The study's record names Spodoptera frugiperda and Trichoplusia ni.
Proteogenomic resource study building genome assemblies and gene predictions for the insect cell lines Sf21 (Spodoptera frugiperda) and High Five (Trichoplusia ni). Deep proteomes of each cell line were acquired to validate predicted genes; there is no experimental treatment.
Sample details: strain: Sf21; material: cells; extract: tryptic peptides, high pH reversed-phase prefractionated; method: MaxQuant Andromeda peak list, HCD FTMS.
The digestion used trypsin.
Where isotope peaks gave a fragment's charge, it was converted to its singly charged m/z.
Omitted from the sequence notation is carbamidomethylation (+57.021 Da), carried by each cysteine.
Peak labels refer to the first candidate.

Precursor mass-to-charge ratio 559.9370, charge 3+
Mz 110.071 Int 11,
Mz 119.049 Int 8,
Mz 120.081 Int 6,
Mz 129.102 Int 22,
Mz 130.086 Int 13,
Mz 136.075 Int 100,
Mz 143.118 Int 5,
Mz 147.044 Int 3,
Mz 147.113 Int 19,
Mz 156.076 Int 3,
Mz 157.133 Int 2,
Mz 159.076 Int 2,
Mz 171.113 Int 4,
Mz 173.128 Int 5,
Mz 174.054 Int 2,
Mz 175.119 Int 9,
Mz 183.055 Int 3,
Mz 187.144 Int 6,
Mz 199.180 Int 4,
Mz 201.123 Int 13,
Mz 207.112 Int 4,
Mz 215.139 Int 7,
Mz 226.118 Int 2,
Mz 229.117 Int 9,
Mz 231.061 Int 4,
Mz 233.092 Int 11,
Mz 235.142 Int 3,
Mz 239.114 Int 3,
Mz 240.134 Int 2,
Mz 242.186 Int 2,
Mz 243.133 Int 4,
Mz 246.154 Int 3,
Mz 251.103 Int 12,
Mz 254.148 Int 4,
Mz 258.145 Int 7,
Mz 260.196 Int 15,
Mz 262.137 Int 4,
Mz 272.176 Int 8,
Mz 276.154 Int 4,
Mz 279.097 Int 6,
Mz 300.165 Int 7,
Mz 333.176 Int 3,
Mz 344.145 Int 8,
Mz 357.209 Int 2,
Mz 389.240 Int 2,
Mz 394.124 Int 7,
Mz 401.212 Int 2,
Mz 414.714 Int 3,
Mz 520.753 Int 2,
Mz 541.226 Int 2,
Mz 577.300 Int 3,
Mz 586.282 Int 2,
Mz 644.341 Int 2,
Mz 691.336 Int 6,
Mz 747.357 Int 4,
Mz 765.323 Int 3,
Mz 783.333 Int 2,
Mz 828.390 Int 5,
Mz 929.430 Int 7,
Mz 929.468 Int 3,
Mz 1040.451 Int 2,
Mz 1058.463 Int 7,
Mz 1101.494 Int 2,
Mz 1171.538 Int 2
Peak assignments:
immonium H	110.071
y(1)-H2O	129.102
y(1)-NH3	130.086
immonium Y	136.075
y(1)	147.113
int TL-CO	187.144
int DL-CO	201.123
int TL	215.139
int DL	229.117
int DD	231.061
int TH	239.114
int IE	243.133
a(2)	251.103
y(2)-H2O	258.145
y(2)	276.154
b(2)	279.097
int DDL	344.145
y(3)	389.240
b(3)	394.124
y(7)++	414.714
y(9)-H2O++	520.753
y(10)-H2O++	577.300
y(8)	929.468
Possible peptides: {"YDDLIETHNSTLEK": "99%"}
PTMs: none
Formula: C72H112N18O28
Mass error: -0.1 ppm
Explained intensity: 60%
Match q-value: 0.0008